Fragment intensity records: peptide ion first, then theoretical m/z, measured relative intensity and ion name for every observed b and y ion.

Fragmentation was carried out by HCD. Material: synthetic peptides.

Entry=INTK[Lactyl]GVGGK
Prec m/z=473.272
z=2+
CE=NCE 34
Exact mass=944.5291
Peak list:
147.113 (11) y1;
204.134 (10) y2;
228.134 (31) b2;
261.156 (56) y3;
329.182 (5) b3;
343.198 (4) b6²⁺;
359.708 (8) y7²⁺;
360.224 (19) y4;
416.730 (2) y8²⁺;
417.246 (85) y5;
617.362 (45) y6;
718.409 (90) y7;
832.452 (100) y8
$$$$

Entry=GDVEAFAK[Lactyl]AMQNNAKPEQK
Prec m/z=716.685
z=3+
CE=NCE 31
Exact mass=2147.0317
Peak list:
138.089 (2) y2²⁺;
147.113 (45) y1;
173.056 (26) b2;
272.124 (45) b3;
275.171 (23) y2;
350.703 (1) y6²⁺;
401.167 (25) b4;
407.725 (2) y7²⁺;
445.716 (1) b8²⁺;
464.746 (7) y8²⁺;
472.204 (25) b5;
501.267 (100) y4;
528.775 (3) y9²⁺;
594.296 (12) y10²⁺;
629.362 (22) y5;
629.814 (24) y11²⁺;
700.399 (29) y6;
729.872 (30) y12²⁺;
765.391 (27) y13²⁺;
814.442 (7) y7;
838.925 (28) y14²⁺;
874.443 (29) y15²⁺;
890.425 (2) b8;
928.485 (13) y8;
938.965 (6) y16²⁺;
988.499 (5) y17²⁺;
1001.470 (1) b18²⁺;
1056.543 (14) y9;
1092.503 (1) b10;
1187.584 (14) y10;
1220.562 (1) b11;
1258.621 (14) y11;
1458.737 (2) y12;
1529.774 (1) y13
$$$$

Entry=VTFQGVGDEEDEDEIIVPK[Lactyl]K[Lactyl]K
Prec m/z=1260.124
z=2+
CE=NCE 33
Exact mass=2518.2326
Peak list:
201.123 (5) b2;
347.229 (21) y2;
533.272 (5) b5;
547.345 (7) y3;
644.398 (100) y4;
743.466 (18) y5;
856.550 (5) y6;
969.634 (3) y7;
1177.501 (2) b11
$$$$

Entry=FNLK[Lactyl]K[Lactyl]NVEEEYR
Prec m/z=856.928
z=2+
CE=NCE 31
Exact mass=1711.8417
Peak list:
175.119 (44) y1;
262.119 (100) b2;
338.182 (25) y2;
375.203 (22) b3;
467.225 (15) y3;
494.777 (1) b7²⁺;
559.298 (1) b8²⁺;
575.319 (5) b4;
596.267 (26) y4;
669.830 (4) y9²⁺;
725.310 (35) y5;
726.372 (10) y10²⁺;
775.435 (1) b5;
824.378 (27) y6;
889.478 (1) b6;
938.421 (66) y7;
988.546 (1) b7;
1138.537 (78) y8;
1338.654 (31) y9;
1451.738 (16) y10;
1565.781 (1) y11
$$$$

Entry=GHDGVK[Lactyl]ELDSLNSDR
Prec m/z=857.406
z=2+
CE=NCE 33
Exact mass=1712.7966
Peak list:
175.119 (49) y1;
195.088 (100) b2;
290.146 (4) y2;
310.115 (41) b3;
367.136 (26) b4;
377.178 (8) y3;
466.204 (42) b5;
491.221 (12) y4;
604.305 (7) y5;
624.807 (2) y10²⁺;
666.321 (23) b6;
691.337 (63) y6;
795.363 (11) b7;
806.364 (23) y7;
828.895 (8) y14²⁺;
908.447 (8) b8;
919.448 (30) y8;
1023.474 (4) b9;
1048.491 (47) y9;
1248.607 (73) y10;
1347.675 (11) y11;
1404.697 (41) y12;
1519.724 (55) y13;
1539.692 (3) b14
$$$$

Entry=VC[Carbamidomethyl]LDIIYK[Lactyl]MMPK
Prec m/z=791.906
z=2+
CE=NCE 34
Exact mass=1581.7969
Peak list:
147.113 (27) y1;
244.166 (100) y2;
375.206 (52) y3;
506.247 (28) y4;
706.363 (43) y5;
869.426 (81) y6;
982.510 (79) y7;
1095.594 (28) y8;
1210.621 (56) y9;
1323.705 (51) y10
$$$$

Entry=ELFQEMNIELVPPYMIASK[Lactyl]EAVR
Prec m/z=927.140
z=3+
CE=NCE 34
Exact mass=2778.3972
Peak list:
175.119 (77) y1;
243.134 (28) b2;
518.261 (11) b4;
668.850 (12) y11²⁺;
717.376 (100) y12²⁺;
761.415 (20) y6;
778.344 (12) b6;
832.452 (62) y7;
945.536 (29) y8;
1005.471 (15) b8;
1076.577 (30) y9;
1239.640 (22) y10;
1336.693 (35) y11;
1433.746 (70) y12
$$$$

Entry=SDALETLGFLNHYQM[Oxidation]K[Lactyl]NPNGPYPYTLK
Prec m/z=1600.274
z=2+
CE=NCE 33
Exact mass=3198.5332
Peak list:
147.113 (12) y1;
203.066 (5) b2;
260.197 (6) y2;
274.103 (27) b3;
361.245 (23) y3;
387.187 (6) b4;
516.230 (6) b5;
524.308 (7) y4;
617.278 (10) b6;
621.361 (100) y5;
730.362 (6) b7;
784.424 (9) y6;
787.383 (8) b8;
881.477 (17) y7;
934.452 (6) b9;
938.498 (34) y8;
1052.541 (4) y9;
1149.594 (59) y10;
1263.637 (9) y11;
1298.638 (9) b12;
1461.701 (9) b13;
1589.759 (9) b14
$$$$

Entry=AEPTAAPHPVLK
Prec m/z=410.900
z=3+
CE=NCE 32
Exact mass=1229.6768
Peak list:
147.113 (34) y1;
201.087 (89) b2;
228.663 (12) y4²⁺;
260.197 (18) y2;
298.140 (5) b3;
345.719 (32) y6²⁺;
359.265 (4) y3;
381.237 (13) y7²⁺;
388.190 (2) b8²⁺;
416.756 (13) y8²⁺;
456.318 (69) y4;
467.279 (22) y9²⁺;
515.806 (100) y10²⁺;
541.262 (1) b6;
593.377 (6) y5;
690.430 (64) y6;
761.467 (19) y7;
832.504 (45) y8;
872.426 (1) b9;
933.552 (38) y9;
971.495 (1) b10
$$$$

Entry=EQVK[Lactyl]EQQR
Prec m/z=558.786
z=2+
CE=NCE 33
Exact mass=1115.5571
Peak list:
175.119 (17) y1;
258.108 (100) b2;
357.177 (13) b3;
431.236 (2) y3;
494.265 (1) y7²⁺;
557.293 (1) b4;
560.279 (36) y4
$$$$